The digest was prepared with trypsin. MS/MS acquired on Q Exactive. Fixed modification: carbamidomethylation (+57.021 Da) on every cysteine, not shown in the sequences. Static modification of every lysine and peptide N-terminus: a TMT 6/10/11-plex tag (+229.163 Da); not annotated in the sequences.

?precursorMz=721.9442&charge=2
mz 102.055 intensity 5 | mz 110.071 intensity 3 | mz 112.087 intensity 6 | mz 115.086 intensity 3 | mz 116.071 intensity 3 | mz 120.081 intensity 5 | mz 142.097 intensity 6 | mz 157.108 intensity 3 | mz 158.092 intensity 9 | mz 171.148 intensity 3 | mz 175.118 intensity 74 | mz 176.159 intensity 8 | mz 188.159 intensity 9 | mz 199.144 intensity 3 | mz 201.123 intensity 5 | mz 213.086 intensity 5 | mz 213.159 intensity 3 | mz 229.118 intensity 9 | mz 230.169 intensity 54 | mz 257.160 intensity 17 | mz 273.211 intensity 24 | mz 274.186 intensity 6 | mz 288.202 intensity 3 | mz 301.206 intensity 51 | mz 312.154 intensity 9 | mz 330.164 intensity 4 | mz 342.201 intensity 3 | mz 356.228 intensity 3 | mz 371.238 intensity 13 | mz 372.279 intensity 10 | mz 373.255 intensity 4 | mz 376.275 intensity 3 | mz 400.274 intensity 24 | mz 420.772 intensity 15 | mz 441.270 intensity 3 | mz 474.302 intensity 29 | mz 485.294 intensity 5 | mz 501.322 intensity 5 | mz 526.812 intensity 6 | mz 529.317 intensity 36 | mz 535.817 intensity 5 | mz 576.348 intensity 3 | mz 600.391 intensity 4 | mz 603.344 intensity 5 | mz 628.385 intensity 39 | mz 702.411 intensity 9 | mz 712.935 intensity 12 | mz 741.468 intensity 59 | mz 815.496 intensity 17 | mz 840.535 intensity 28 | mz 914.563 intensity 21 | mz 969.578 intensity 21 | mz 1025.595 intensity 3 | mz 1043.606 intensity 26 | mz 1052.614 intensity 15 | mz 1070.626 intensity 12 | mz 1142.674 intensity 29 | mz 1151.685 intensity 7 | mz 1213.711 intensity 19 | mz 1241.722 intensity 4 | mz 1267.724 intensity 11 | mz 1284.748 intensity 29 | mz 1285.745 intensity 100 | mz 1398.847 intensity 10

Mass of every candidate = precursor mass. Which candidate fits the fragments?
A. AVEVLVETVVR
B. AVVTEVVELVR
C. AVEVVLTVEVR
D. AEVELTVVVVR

Answer: A

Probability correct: 99%
Identified fragments:
- y1, 175.118
- y2, 274.186
- y3, 373.255
- y4, 474.302
- y5, 603.344
- y6, 702.411
- y7, 815.496
- y8, 914.563
- y9, 1043.606
- y10, 1142.674
- b1, 301.206
- b2, 400.274
- b3, 529.317
- b4, 628.385
- b5, 741.468
- b6, 840.535
- b7, 969.578
- b8, 1070.626
- y1-H2O, 157.108
- y1-NH3, 158.092
- y2-NH3, 257.160
- y3-NH3, 356.228
- y9-H2O, 1025.595
- b8-H2O, 1052.614
- b9-H2O, 1151.685
- a1, 273.211
- a2, 372.279
- a3, 501.322
- a4, 600.391
- prec-H2O²⁺, 712.935
- internal VV-CO, 171.148
- internal VV, 199.144
- internal TV, 201.123
- internal VL, 213.159
- internal VE, 229.118
- internal VET-H2O, 312.154
- internal VET, 330.164
- internal EVL, 342.201
- internal VEVL, 441.270
- E immonium, 102.055
- R-NH3 immonium, 112.087
- intact tag, 230.169